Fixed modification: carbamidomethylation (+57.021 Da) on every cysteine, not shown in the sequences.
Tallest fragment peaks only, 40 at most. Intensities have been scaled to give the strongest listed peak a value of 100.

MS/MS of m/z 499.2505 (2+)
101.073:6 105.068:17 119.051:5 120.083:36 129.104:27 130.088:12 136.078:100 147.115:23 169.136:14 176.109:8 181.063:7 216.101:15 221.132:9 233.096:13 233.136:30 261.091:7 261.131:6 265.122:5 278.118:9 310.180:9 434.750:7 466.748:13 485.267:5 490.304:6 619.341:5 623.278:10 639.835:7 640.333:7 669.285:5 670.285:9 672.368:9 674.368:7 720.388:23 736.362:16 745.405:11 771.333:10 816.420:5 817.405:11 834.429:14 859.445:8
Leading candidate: YNTEETIK
Match probability: 0.99
Modifications: none
Molecular formula: C43H68N10O17
Precursor mass error: +10.1 ppm
Share of listed intensity explained: 43%
Backbone bonds with an ion: 4 of 7
Observed mass: 996.486 Da
Peak identities:
101.073 6 unknown
105.068 17 unknown
119.051 5 unknown
120.083 36 unknown
129.104 27 y1-H2O
130.088 12 y1-NH3
136.078 100 immonium Y
147.115 23 y1
169.136 14 unknown
176.109 8 unknown
181.063 7 unknown
216.101 15 unknown
221.132 9 unknown
233.096 13 unknown
233.136 30 unknown
261.091 7 b2-NH3
261.131 6 unknown
265.122 5 unknown
278.118 9 b2
310.180 9 unknown
434.750 7 unknown
466.748 13 unknown
485.267 5 unknown
490.304 6 unknown
619.341 5 y5
623.278 10 unknown
639.835 7 unknown
640.333 7 unknown
669.285 5 unknown
670.285 9 unknown
672.368 9 unknown
674.368 7 unknown
720.388 23 y6
736.362 16 unknown
745.405 11 unknown
771.333 10 unknown
816.420 5 y7-H2O
817.405 11 y7-NH3
834.429 14 y7
859.445 8 unknown

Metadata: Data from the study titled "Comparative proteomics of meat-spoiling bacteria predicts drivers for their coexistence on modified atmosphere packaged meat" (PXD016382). Recorded for this sample: material: bacterial cells; medium: meat simulation medium; time: exponential growth phase. The enzyme used for digestion was trypsin. Instrument used: Q Exactive HF-X. Fragmentation used: HCD.